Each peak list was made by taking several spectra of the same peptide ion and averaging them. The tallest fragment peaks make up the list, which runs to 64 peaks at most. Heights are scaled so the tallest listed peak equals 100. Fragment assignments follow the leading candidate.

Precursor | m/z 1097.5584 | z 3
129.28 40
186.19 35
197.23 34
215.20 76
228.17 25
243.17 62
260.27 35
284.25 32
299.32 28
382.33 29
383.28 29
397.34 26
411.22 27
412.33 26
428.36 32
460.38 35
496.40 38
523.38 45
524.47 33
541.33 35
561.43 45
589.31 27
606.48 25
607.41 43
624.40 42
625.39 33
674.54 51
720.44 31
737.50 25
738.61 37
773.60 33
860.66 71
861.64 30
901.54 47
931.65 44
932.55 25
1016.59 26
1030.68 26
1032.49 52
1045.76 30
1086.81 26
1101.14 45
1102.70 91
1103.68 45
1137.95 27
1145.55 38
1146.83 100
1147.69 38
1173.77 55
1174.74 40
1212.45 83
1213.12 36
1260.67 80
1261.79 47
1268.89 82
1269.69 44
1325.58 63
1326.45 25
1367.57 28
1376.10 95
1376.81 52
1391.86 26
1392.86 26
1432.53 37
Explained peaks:
- a2, 215.20
- b2, 243.17
- y2, 260.27
- b4-17, 411.22
- b4, 428.36
- y4, 460.38
- b5-18 or y10^2, 523.38
- b5, 541.33
- y5, 561.43
- b6-18, 624.40
- y6, 674.54
- b7-18, 737.50
- y7, 773.60
- y8, 860.66
- y8 M+1, 861.64
- y9, 931.65
- y9 M+1, 932.55
- y10, 1045.76
- y11, 1102.70
- y11 M+1, 1103.68
- y22-18^2 or y22-17^2, 1137.95
- y22^2, 1146.83
- y12, 1173.77
- y12 M+1, 1174.74
- y23^2, 1212.45
- y13, 1260.67
- y13 M+1, 1261.79
- y24^2, 1268.89
- y25^2, 1325.58
- y26^2, 1376.10
- y14, 1391.86
- y14 M+1, 1392.86
- y27^2, 1432.53
Interpretation: ELANLTLIMGNRDDIDDMSAGNASVLTTVLK (confidence 99%)
Modified residues: none | Share of listed intensity explained: 61% | Protein's organism: Zea mays

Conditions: The sample is from Zea mays. MS/MS fragmentation: HCD. Fragment m/z values are accurate only to about 0.5.